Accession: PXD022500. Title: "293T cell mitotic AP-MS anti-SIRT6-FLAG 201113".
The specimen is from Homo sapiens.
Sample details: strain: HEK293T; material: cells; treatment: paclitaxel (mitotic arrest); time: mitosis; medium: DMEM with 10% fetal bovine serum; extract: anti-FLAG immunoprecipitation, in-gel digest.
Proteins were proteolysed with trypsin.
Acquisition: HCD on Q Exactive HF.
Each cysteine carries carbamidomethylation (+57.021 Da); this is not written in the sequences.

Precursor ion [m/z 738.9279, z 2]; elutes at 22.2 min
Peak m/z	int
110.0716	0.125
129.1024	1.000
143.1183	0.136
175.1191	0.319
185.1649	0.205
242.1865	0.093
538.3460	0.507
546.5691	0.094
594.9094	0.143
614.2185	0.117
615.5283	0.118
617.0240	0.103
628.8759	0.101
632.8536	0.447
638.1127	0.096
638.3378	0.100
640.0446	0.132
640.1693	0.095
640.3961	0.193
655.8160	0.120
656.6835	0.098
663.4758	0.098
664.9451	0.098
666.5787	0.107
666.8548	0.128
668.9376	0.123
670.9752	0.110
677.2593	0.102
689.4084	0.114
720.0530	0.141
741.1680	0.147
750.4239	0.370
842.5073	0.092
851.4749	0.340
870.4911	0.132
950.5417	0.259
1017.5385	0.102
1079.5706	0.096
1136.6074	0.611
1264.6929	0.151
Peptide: VLKGEVTPDHLIR
P(correct): 90%
Modifications: none | Elemental formula: C66H113N19O19 | Monoisotopic mass: 1475.8460 Da | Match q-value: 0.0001 | From protein: PHD finger protein 3 (PHF3, Q92576) | Protein's organism: Homo sapiens | Precursor neutral mass: 1475.841 Da | Order not shown by the fragments: V1-L2, G4-E5, P8-D9, H10-I12
Explained peaks:
175.1191 y1 +R
538.3460 y4 +HLI
750.4239 y6 +PD
851.4749 y7 +T
950.5417 y8 +V
1136.6074 y10 +GE
1264.6929 y11 +K
632.8536 y11++
185.1649 a2
242.1865 internal-LK
110.0716 H immonium